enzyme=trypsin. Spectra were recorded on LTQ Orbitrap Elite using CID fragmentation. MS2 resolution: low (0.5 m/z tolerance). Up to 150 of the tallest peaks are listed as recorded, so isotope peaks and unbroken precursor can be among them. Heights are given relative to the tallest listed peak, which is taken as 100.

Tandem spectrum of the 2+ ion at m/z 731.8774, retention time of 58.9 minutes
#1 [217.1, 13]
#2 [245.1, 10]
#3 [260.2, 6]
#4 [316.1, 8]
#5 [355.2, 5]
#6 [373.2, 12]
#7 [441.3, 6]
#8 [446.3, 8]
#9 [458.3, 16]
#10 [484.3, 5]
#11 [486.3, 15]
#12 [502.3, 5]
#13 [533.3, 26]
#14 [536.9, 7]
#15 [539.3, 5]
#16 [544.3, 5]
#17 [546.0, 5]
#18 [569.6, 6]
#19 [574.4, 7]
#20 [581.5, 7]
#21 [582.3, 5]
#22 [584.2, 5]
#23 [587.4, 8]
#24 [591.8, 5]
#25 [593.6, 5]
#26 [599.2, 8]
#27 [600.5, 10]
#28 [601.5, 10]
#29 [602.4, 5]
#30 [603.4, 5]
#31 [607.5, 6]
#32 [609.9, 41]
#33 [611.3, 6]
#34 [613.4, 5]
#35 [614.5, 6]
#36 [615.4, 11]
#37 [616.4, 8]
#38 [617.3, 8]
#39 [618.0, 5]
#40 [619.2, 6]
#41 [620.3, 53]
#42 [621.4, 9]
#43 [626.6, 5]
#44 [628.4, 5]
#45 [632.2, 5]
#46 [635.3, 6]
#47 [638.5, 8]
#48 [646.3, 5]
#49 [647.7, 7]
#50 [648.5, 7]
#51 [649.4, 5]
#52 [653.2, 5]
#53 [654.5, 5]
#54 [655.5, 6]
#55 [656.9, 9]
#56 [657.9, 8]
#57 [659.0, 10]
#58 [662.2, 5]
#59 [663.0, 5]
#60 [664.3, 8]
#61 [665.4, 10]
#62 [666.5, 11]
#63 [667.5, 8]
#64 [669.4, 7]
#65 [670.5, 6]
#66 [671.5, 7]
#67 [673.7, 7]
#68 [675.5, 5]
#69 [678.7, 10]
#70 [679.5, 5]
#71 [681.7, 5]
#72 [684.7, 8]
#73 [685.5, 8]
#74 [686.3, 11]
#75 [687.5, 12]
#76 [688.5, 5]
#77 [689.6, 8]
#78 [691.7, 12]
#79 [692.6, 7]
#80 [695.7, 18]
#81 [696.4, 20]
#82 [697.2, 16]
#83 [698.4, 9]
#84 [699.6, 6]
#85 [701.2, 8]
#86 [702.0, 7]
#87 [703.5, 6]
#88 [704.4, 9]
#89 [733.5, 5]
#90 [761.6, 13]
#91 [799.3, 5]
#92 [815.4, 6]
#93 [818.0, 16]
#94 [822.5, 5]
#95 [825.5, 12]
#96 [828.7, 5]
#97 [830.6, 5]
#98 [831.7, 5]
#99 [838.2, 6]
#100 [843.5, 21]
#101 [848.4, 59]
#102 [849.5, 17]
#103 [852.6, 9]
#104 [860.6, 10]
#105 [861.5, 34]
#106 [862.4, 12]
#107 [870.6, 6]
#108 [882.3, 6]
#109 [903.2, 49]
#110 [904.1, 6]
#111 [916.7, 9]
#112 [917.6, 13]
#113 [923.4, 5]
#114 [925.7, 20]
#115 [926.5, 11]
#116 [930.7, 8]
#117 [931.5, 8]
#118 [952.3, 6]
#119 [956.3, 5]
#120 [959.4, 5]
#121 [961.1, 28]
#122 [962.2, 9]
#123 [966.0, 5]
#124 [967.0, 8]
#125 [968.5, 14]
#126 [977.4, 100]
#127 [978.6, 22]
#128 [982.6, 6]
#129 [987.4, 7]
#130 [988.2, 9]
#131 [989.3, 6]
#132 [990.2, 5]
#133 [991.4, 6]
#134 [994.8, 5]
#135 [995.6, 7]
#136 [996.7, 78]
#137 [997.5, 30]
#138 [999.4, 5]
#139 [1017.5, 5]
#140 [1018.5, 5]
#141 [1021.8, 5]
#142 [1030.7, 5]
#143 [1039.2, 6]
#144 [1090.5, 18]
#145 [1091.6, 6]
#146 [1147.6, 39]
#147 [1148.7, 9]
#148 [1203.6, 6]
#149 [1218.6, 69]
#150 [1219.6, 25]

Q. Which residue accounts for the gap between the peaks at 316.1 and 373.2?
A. Gap 57.1: glycine (G), residue mass 57.0.

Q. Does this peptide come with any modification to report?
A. Modifications to report: none.

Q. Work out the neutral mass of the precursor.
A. Result 1461.740 Da; calc: (m/z − 1.00728) × 2.

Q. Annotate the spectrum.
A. y2 at 260.2 | y4 at 446.3 | y5 at 533.3 | y6 at 620.3 | y8 at 848.4 | y9 at 977.4 | y10 at 1090.5 | y11 at 1147.6 | y12 at 1218.6 | y12 2+ at 609.9 | y13 2+ at 666.5 | b2 at 245.1 | b3 at 316.1 | b4 at 373.2 | b5 at 486.3 | b6 at 615.4 | b8 at 843.5 | b10 at 1017.5 | b12 at 1203.6 | b4-H2O at 355.2 | b10-H2O at 999.4 | a2 at 217.1 | a5 at 458.3 | a6 at 587.4 | y6 isotope at 621.4 | y8 isotope at 849.5 | y9 isotope at 978.6 | y10 isotope at 1091.6 | y11 isotope at 1148.7 | y12 isotope at 1219.6

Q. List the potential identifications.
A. MIAGLEDISSGELK
How sure: 0.99

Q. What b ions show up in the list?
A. b2, b3, b4, b5, b6, b8, b10 and b12.